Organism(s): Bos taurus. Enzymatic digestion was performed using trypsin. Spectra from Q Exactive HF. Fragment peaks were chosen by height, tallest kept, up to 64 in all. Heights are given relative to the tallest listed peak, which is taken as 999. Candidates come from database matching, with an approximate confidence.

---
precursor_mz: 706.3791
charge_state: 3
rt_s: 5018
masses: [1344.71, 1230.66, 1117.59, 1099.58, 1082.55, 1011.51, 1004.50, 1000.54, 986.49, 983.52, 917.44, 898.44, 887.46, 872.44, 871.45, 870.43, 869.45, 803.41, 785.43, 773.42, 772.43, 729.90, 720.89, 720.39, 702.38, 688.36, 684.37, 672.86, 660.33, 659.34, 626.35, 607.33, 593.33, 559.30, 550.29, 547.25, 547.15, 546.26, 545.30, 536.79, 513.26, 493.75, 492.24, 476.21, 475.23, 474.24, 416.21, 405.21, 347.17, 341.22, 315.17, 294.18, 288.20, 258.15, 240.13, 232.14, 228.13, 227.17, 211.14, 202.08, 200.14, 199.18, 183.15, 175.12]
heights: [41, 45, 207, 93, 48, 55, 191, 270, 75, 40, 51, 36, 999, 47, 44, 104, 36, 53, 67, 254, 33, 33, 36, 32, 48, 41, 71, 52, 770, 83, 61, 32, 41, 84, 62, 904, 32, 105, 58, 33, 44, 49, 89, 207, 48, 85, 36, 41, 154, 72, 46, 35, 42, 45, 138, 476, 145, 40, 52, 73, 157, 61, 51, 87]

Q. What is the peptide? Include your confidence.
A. EKFSPLTSNLINLLAEN(+0.98)GR [99%]

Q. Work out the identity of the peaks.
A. 175.12 (y1); 232.14 (y2); 347.17 (y3); 476.21 (y4); 547.25 (y5); 660.33 (y6); 773.42 (y7); 887.46 (y8); 1000.54 (y9); 258.15 (b2); 405.21 (b3); 492.24 (b4); 702.38 (b6); 1004.50 (b9); 1117.59 (b10); 559.30 (b10²⁺); 1230.66 (b11); 1344.71 (b12); 672.86 (b12²⁺); 869.45 (y8-H2O); 870.43 (y8-NH3); 983.52 (y9-NH3); 240.13 (b2-H2O); 474.24 (b4-H2O); 684.37 (b6-H2O); 986.49 (b9-H2O); 493.75 (b9-H2O²⁺); 1099.58 (b10-H2O); 550.29 (b10-H2O²⁺); 607.33 (b11-NH3²⁺); 720.39 (b13-H2O²⁺); 720.89 (b13-NH3²⁺); 183.15 (internal-PL-CO); 199.18 (internal-LI-CO); 200.14 (internal-NL-CO); 202.08 (internal-SN); 211.14 (internal-PL); 227.17 (internal-LI); 228.13 (internal-NL); 315.17 (internal-SNL); 341.22 (internal-NLI); 416.21 (internal-LTSN); 513.26 (internal-PLTSN); 626.35 (internal-PLTSNL)

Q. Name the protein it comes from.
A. ATP synthase peripheral stalk subunit OSCP, mitochondrial (ATP5PO, P13621), residues 99 to 117; it is shared, with other genes numbering 1.

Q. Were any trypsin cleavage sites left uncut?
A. The sequence shows 1: after K2.

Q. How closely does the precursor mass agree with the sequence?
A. The theoretical m/z is 706.3794, which gives an error of -0.5 ppm.